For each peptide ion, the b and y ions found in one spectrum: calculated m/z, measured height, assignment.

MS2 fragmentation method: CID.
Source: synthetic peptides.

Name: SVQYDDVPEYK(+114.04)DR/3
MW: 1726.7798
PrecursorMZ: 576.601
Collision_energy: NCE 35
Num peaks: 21
175.119 10 y1
187.108 90 b2
290.146 20 y2
315.166 70 b3
348.177 20 y4 2+
461.225 519 y6 2+
478.230 40 b4
510.759 170 y7 2+
532.284 40 y3
568.273 100 y8 2+
593.257 10 b5
625.786 120 y9 2+
695.347 30 y4
707.318 669 y10 2+
708.284 100 b6
719.828 10 b11 2+
771.347 999 y11 2+
777.341 40 b12 2+
807.352 70 b7
921.442 150 y6
1020.511 20 y7

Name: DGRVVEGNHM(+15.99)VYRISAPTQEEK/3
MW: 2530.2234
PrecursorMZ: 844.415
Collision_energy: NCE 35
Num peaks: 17
556.251 111 b10 2+
656.336 444 b6
713.358 222 b7
731.357 666 y6
765.368 222 b13 2+
802.394 333 y7
827.401 222 b8
889.426 111 y8
900.944 777 b16 2+
938.455 333 y16 2+
999.994 222 b18 2+
1002.510 111 y9
1052.510 111 y18 2+
1064.024 333 b19 2+
1102.044 222 y19 2+
1128.545 999 b20 2+
1193.066 777 b21 2+

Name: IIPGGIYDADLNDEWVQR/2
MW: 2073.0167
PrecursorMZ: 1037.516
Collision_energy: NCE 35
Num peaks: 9
588.325 10 y4
717.368 20 y5
924.432 999 y16 2+
946.438 20 y7
1059.522 20 y8
1174.549 20 y9
1245.586 30 y10
1360.613 20 y11
1523.676 30 y12

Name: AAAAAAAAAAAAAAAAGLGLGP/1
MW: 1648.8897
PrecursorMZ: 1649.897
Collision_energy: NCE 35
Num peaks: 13
711.378 20 b10
782.416 30 b11
853.453 40 b12
924.490 50 b13
995.527 90 b14
1066.564 120 b15
1137.601 160 b16
1194.623 170 b17
1307.707 450 b18
1364.728 400 b19
1365.749 70 y18
1477.812 999 b20
1534.834 919 b21